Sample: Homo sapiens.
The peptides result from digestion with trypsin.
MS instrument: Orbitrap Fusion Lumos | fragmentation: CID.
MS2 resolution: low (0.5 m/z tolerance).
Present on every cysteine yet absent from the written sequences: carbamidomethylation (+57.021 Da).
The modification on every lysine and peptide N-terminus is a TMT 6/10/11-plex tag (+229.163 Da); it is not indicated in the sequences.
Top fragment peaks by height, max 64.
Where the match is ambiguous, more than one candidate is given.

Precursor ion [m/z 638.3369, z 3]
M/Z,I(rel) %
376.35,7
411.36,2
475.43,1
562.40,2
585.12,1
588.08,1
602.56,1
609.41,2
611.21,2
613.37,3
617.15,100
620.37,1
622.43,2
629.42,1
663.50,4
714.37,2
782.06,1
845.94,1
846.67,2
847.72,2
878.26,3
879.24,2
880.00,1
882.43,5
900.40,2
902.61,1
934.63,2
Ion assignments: 376.35 y1 +K; 411.36 y5²⁺; 562.40 y3-H2O
Match: GPM[+15.9949]TGSSGGDR[+28.0313]GGFK (very weak)
Measured neutral mass: 1911.989 Da